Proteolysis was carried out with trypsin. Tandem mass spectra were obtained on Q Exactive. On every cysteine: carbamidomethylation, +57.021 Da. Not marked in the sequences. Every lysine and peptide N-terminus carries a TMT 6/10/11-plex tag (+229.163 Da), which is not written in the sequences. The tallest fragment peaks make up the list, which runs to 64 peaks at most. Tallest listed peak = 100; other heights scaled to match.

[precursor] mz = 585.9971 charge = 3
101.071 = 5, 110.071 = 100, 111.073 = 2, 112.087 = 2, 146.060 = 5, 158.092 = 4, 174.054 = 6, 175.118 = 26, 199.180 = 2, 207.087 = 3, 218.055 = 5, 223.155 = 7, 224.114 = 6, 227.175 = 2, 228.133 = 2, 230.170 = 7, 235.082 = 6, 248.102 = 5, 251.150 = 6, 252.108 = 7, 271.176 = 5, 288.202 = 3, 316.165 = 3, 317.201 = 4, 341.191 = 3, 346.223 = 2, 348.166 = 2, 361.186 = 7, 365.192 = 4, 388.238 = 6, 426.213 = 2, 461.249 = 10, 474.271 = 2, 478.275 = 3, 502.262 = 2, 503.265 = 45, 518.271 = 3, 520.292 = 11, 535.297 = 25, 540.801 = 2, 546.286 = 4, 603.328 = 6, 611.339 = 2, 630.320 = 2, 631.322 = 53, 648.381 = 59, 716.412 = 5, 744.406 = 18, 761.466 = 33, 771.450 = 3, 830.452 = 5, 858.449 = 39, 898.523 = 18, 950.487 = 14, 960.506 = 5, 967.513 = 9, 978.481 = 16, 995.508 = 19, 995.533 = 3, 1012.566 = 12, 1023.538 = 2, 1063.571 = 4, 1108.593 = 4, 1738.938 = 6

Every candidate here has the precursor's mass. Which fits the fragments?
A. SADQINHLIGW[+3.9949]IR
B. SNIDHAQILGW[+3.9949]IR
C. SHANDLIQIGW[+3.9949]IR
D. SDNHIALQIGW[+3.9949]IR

A, which is SADQINHLIGW[+3.9949]IR.

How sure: 90%
Fragment ions: imm H (110.071); y5 (648.381); b4 (631.322); b3 (503.265); b6 (858.449); y6 (761.466); y1 (175.118); y4 (535.297); b7 (995.508); y7 (898.523); b5 (744.406); b7-NH3 (978.481); y8 (1012.566); y3-NH3 (461.249); a7 (967.513); int(IGW[+3.9949]) (361.186); whole tag (230.170); int(NH) (252.108); int(HL-CO) (223.155); int(HL) (251.150); a4 (603.328); b2 (388.238); int(NH-CO) (224.114); int(GW[+3.9949]) (248.102); y2-NH3 (271.176); a5 (716.412); a6 (830.452); imm Q (101.071); int(INH) (365.192); b8 (1108.593); b8-NH3++ (546.286); y1-NH3 (158.092); b1 (317.201); y2 (288.202); y4-NH3 (518.271); y8-NH3 (995.533); y3 (478.275); int(LI) (227.175); imm R-NH3 (112.087); int(IN) (228.133); int(LI-CO) (199.180); b9++ (611.339); int(LIGW[+3.9949]) (474.271); imm H isotope (111.073)